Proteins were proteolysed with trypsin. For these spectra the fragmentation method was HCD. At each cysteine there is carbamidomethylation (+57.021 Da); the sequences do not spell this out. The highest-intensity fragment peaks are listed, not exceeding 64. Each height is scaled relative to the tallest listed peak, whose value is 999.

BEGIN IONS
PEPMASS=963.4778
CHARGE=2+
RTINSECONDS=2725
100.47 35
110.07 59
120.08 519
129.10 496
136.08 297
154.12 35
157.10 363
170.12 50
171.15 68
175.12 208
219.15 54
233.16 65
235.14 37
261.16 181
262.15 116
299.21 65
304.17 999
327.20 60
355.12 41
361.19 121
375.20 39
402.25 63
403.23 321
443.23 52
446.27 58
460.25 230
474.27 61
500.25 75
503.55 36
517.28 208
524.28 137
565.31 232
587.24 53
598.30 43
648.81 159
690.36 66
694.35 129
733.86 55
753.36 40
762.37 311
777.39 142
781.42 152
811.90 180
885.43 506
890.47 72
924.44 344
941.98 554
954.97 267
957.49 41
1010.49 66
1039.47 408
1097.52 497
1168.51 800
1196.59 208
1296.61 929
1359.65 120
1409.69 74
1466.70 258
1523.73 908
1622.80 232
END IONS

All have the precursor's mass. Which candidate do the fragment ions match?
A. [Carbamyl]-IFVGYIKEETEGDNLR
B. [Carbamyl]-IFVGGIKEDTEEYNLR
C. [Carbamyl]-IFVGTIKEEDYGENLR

B, which is [Carbamyl]-IFVGGIKEDTEEYNLR. The number of matched b and y ions is 15 for A, 22 for B and 13 for C.

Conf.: 0.85
Marked peaks: y1 175.12, y3 402.25, y4 565.31, y5 694.35, y7 924.44, y8 1039.47, y9 1168.51, y10 1296.61, y10(2+) 648.81, y11 1409.69, y12 1466.70, y12(2+) 733.86, y13 1523.73, y13(2+) 762.37, y14 1622.80, y14(2+) 811.90, y15(2+) 885.43, b1 157.10, b2 304.17, b3 403.23, b4 460.25, b5 517.28, y13-18(2+) 753.36, a1 129.10, p-17(2+) 954.97, int(GIK) 299.21, int(VGGI) 327.20, int(FVGG) 361.19, imm F 120.08, imm Y 136.08